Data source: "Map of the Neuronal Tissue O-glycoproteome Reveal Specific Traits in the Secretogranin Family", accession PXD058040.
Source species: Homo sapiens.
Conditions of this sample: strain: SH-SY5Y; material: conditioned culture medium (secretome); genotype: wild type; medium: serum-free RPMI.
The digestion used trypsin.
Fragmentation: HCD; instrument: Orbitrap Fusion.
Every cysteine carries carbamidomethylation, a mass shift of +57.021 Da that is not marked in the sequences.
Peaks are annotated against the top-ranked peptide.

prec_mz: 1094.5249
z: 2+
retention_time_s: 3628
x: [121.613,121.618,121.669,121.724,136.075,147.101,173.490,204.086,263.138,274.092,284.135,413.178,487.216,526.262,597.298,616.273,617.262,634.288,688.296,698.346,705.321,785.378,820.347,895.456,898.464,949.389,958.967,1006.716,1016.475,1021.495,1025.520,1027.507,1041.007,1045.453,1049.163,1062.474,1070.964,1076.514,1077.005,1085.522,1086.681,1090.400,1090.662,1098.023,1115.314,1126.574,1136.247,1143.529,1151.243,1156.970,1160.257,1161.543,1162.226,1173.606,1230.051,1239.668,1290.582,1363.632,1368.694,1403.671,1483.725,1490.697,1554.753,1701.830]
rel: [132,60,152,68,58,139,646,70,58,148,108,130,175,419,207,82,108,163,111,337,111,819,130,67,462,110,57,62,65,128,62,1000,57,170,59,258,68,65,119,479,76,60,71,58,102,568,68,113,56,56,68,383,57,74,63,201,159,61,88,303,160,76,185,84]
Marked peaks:
* 284.14 = y2
* 413.18 = y3
* 526.26 = y4
* 597.30 = y5
* 698.35 = y6
* 785.38 = y7
* 898.46 = y8
* 1027.51 = y9
* 1126.57 = y10
* 1239.67 = y11
* 1368.69 = y12
* 1483.73 = y13
* 1554.75 = y14
* 1701.83 = y15
* 958.97 = y17(2+)
* 1016.48 = y18(2+)
* 487.22 = b5
* 634.29 = b6
* 705.32 = b7
* 820.35 = b8
* 949.39 = b9
* 1062.47 = b10
* 1161.54 = b11
* 1290.58 = b12
* 1403.67 = b13
* 1490.70 = b14
* 1021.50 = b19(2+)
* 616.27 = b6-H2O
* 617.26 = b6-NH3
* 688.30 = b7-NH3
* 1045.45 = b10-NH3
* 1143.53 = b11-H2O
* 1085.52 = prec-H2O(2+)
Candidate sequences:
1. GVDNTFADELVELSTALEHQ (confidence 0.99)
PTMs: none
Molecular formula: C94H146N24O36
Error: +1.0 ppm
Intensity explained: 73%
Cleavages seen: 17 of 19
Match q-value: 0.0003
Source protein: Complement component 1 Q subcomponent-binding protein, mitochondrial (C1QBP, Q07021)
Position in protein: 247-266
Species: Homo sapiens
Observed mass: 2187.035 Da
Residues whose order the peaks leave open: G1-V2, N4-T5